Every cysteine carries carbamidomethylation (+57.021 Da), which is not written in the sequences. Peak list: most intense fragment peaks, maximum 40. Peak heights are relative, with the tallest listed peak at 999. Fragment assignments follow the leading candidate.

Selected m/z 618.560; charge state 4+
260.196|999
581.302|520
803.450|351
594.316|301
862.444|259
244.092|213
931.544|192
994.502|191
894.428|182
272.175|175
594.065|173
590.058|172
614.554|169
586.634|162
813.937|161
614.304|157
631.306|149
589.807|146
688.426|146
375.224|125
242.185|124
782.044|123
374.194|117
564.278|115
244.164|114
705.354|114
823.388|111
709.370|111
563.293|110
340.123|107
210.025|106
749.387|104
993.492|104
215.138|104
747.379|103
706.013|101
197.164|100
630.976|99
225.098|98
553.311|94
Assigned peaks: none made
Assignment: unassigned

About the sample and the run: Origin (species): Mus musculus. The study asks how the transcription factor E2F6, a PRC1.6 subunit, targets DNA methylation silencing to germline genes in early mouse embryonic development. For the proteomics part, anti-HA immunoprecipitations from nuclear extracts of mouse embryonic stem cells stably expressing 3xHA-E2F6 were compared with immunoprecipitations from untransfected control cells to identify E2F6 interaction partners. Sample details: strain: E14TG2a embryonic stem cells; material: nuclear extract; genotype: control (no tagged E2F6); treatment: anti-HA immunoprecipitation. Run on Q Exactive Plus.